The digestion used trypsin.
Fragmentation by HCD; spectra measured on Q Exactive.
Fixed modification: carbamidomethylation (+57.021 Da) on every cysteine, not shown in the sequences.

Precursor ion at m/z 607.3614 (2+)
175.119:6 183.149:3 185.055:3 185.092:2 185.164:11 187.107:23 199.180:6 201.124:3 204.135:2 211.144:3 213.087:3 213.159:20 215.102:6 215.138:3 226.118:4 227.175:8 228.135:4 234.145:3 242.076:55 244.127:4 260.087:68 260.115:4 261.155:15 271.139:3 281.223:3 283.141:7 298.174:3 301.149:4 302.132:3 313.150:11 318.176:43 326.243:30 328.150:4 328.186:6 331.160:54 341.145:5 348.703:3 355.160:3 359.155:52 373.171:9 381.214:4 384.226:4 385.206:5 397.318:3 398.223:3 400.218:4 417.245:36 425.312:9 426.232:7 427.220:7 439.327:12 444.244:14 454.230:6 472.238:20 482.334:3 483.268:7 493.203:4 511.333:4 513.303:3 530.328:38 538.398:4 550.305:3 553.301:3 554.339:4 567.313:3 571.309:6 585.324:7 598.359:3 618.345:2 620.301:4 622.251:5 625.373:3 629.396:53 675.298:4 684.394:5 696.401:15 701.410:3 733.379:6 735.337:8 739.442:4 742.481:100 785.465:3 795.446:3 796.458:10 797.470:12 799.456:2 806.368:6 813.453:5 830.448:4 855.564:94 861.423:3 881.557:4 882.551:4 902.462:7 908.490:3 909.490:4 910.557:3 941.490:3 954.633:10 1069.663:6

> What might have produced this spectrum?
GSDVIIVLVGNK (confident)

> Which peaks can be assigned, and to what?
261.155	y2
318.176	y3
417.245	y4
530.328	y5
629.396	y6
742.481	y7
855.564	y8
954.633	y9
1069.663	y10
260.087	b3
359.155	b4
472.238	b5
585.324	b6
684.394	b7
797.470	b8
244.127	y2-NH3
301.149	y3-NH3
400.218	y4-NH3
513.303	y5-NH3
242.076	b3-H2O
341.145	b4-H2O
454.230	b5-H2O
567.313	b6-H2O
331.160	a4
444.244	a5
598.359	precursor-H2O++
185.164	VI-CO internal
187.107	DV-CO internal
199.180	II-CO internal
213.159	VI internal
215.102	DV internal
227.175	II internal
271.139	VGN internal
302.132	SDV internal
326.243	VII internal
328.186	DVI internal
384.226	LVGN internal
425.312	VIIV internal
439.327	IIVL internal

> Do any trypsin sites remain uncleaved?
The peptide contains none.

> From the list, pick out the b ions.
b3, b4, b5, b6, b7 and b8.

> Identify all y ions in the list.
y2, y3, y4, y5, y6, y7, y8, y9 and y10.

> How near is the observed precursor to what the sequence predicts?
Taking 607.3612 as the calculated m/z, the error equals +0.4 ppm.